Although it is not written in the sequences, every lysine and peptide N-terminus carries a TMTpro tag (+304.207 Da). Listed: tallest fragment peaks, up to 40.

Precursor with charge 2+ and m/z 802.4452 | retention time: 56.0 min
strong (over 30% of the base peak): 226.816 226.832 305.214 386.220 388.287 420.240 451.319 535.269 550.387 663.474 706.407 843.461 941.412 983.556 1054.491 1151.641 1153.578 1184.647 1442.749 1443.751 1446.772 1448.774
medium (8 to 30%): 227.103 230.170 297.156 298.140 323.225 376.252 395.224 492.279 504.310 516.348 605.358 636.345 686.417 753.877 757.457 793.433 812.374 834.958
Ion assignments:
305.214 intact tag
420.240 b1
451.319 y1
535.269 b2
550.387 y2
663.474 y3
793.433 parent-H2O++
812.374 b4
941.412 b5
1054.491 b6
1153.578 b7
1184.647 y7
Peptide candidates:
1. N(deam)DYNEIVK - very high
Modified residues: deamidation on N1
Chemical formula: C59[13C]14H116N12[15N]4O23
Explained intensity: 39%
Protein match: D-alanine--D-alanine ligase (ddl, Q6MQ94)
Species: Bdellovibrio bacteriovorus
Order not fixed by the main ion series: Y3-N4

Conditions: The peptides result from digestion with trypsin. Instrument: Orbitrap Fusion Lumos.